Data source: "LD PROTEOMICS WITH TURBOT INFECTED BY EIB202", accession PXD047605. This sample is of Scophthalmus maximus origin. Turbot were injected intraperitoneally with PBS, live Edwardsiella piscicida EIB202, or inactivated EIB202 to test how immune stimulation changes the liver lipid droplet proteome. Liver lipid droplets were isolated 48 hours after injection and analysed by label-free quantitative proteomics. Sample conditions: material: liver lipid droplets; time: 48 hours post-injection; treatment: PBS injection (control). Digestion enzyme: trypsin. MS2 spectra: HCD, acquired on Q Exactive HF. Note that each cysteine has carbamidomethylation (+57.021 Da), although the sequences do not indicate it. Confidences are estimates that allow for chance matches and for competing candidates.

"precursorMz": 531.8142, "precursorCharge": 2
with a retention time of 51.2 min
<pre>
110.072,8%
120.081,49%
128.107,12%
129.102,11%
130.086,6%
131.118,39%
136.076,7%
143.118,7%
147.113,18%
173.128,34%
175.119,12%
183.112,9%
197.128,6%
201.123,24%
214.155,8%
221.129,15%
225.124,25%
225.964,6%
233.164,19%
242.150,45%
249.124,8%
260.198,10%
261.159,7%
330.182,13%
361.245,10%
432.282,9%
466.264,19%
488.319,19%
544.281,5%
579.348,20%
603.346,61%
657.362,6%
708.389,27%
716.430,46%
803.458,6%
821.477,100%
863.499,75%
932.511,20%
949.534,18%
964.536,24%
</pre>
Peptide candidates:
* IQLEFATLK [0.99]
PTMs: none
Elemental formula: C50H83N11O14
Precursor mass error: +1.6 ppm
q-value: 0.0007
Precursor neutral mass: 1061.614 Da
Order not fixed by the main ion series: none
Peak assignments: y1 147.11, y2 260.20, y3 361.25, y4 432.28, y5 579.35, y6 708.39, y7 821.48, y8 949.53, b2 242.15, y1-H2O 129.10, y1-NH3 130.09, y8-NH3 932.51, b2-NH3 225.12, b4-H2O 466.26, a2 214.16, F immonium 120.08